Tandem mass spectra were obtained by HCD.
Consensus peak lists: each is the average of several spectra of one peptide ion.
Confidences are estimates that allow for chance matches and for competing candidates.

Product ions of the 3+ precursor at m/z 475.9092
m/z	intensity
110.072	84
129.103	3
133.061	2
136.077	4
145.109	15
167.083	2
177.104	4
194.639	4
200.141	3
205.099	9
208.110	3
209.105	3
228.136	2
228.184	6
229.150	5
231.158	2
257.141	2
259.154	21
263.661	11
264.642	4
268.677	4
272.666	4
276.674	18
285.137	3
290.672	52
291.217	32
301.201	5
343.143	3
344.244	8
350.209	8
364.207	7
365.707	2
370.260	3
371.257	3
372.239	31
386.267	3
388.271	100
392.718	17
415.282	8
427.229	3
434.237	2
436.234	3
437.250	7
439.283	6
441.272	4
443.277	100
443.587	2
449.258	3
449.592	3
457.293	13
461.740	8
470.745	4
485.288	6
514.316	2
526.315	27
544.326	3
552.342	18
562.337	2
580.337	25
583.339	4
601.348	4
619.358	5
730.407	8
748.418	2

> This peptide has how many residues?
10 residues long.

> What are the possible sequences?
- (+144.10)-NIAHFGSS(+79.97)PK(+144.10) | 98%

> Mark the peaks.
immonium H = 110.072 | tag ion = 145.109 | internal-FG-CO = 177.104 | y2²⁺ = 194.639 | internal-FG = 205.099 | internal-AH = 209.105 | y3-H3PO4²⁺ = 229.150 | a1 = 231.158 | internal-HF-CO = 257.141 | b1 = 259.154 | y4-H3PO4²⁺ = 272.666 | internal-HF = 285.137 | b4²⁺ = 290.672 | y1 = 291.217 | a2 = 344.244 | b5²⁺ = 364.207 | y2-H2O = 370.260 | b2 = 372.239 | y2 = 388.271 | b6²⁺ = 392.718 | a3 = 415.282 | b7-H2O²⁺ = 427.229 | b7²⁺ = 436.234 | b3 = 443.277 | y3-H3PO4 = 457.293 | b8-H3PO4²⁺ = 470.745 | y4-H3PO4 = 544.326 | a4 = 552.342 | b4 = 580.337 | y5-H3PO4 = 601.348 | y6-H3PO4 = 748.418